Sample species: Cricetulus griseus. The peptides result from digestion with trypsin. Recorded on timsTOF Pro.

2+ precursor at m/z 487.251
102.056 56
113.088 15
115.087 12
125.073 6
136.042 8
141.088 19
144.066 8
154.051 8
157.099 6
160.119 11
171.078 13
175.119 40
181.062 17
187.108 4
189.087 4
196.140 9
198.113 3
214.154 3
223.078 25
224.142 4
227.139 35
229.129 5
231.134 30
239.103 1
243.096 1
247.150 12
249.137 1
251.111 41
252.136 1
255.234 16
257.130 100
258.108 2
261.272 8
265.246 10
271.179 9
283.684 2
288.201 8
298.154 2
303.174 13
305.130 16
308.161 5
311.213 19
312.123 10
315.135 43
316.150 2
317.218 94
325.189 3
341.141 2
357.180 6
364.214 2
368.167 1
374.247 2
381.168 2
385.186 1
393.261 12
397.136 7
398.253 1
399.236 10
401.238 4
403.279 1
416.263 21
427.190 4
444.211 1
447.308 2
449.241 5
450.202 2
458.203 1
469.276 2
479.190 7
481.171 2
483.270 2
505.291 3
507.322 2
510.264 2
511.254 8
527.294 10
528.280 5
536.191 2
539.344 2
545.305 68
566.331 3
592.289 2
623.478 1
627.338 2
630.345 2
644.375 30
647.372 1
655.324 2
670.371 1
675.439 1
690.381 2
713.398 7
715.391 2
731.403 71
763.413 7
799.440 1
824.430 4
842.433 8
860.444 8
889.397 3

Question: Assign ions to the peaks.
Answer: 102.056 is immonium E, 175.119 is y1+, 243.096 is b2+, 271.179 is y2-NH3+, 288.201 is y2+, 312.123 is b3-H2O+, 316.150 is int(ESV), 398.253 is y3-H2O+, 399.236 is y3-NH3+, 416.263 is y3+, 444.211 is int(SVEQ), 527.294 is y4-H2O+, 528.280 is y4-NH3+, 545.305 is y4+, 627.338 is y5-NH3+, 644.375 is y5+, 713.398 is y6-H2O+, 731.403 is y6+, 842.433 is y7-H2O+, 860.444 is y7+

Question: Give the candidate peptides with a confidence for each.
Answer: (+42.01)-AESVEQLR (prob. 99%)

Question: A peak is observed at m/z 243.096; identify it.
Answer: The signal at m/z 243.096 is annotated b2+: the first 2 residues (AE), charge 1+.